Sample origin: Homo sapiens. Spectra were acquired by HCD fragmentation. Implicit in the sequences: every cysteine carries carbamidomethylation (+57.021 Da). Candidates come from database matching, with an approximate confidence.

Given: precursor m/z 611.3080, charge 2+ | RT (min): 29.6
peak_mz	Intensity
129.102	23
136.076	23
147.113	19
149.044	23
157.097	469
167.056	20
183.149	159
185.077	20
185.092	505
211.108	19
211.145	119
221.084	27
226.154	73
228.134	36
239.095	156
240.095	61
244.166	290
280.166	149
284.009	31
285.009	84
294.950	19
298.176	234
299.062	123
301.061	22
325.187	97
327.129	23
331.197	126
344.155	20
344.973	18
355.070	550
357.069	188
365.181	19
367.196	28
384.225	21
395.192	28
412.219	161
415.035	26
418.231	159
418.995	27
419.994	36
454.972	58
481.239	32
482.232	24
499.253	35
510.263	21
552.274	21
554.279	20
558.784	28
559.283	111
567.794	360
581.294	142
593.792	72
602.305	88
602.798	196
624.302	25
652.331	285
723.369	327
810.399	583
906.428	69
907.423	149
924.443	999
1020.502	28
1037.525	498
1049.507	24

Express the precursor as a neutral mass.
Subtract 1.00728 from the m/z and multiply the result by 2: 1220.601 Da.

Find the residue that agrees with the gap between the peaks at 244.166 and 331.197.
The spacing comes out at 87.031. That corresponds to serine (S), residue mass 87.032.

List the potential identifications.
SPLNSAAYSSPK - 99%

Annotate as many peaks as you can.
y1-H2O at 129.102, imm Y at 136.076, y1 at 147.113, a2 at 157.097, PL-CO internal at 183.149, b2 at 185.092, PL internal at 211.145, y2-H2O at 226.154, LN internal at 228.134, y2 at 244.166, b3-H2O at 280.166, b3 at 298.176, PLN internal at 325.187, y3 at 331.197, NSAA internal at 344.155, a4 at 384.225, b4-NH3 at 395.192, b4 at 412.219, y4 at 418.231, b5-H2O at 481.239, b5 at 499.253, y10-H2O^2+ at 510.263, b6-H2O at 552.274, y11-H2O^2+ at 558.784, y11-NH3^2+ at 559.283, y11^2+ at 567.794, y5 at 581.294, prec-H2O^2+ at 602.305, prec-NH3^2+ at 602.798, b7-NH3 at 624.302, y6 at 652.331, y7 at 723.369, y8 at 810.399, y9-H2O at 906.428, y9-NH3 at 907.423, y9 at 924.443, y10-NH3 at 1020.502, y10 at 1037.525

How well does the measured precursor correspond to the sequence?
The calculated m/z comes out at 611.3091, for an error of -1.9 ppm.